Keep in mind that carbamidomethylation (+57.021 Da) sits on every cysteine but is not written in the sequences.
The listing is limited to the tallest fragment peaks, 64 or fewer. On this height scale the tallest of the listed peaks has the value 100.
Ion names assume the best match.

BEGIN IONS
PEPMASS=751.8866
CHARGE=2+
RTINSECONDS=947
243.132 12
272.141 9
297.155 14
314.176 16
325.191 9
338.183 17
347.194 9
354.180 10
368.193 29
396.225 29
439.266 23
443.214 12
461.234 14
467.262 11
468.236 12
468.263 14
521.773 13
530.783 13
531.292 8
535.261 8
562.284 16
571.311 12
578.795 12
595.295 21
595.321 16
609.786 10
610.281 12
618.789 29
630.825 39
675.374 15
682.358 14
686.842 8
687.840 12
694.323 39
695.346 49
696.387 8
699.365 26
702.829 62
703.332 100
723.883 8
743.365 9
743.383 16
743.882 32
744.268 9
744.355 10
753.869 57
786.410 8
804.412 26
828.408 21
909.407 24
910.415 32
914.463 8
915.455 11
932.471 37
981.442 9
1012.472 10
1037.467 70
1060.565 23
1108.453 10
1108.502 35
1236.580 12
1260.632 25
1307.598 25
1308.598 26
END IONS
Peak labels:
m/z 243.132: b2
m/z 314.176: b3
m/z 338.183: y6^2+
m/z 347.194: y3
m/z 443.214: b4
m/z 461.234: y4
m/z 521.773: b9^2+
m/z 530.783: y9^2+
m/z 562.284: y5
m/z 571.311: b5
m/z 578.795: b10^2+
m/z 595.295: y10^2+
m/z 630.825: y11^2+
m/z 675.374: y6
m/z 686.842: y12-NH3^2+
m/z 695.346: y12^2+
m/z 699.365: b6
m/z 743.383: prec-NH3^2+
m/z 786.410: y7-H2O
m/z 804.412: y7
m/z 828.408: b7
m/z 914.463: y8-H2O
m/z 915.455: y8-NH3
m/z 932.471: y8
m/z 1060.565: y9
m/z 1260.632: y11
Peptide call: IEAEKQELTNAEK
Certainty: 0.50
Runners-up: LEAEKQELTNAEK (confidence 0.50)
Neutral mass: 1501.759 Da

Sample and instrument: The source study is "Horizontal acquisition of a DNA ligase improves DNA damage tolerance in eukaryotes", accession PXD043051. Derived from Adineta vaga. Recorded for this sample: material: whole animal soluble protein extract. The digest was prepared with trypsin. Acquisition instrument: timsTOF Pro.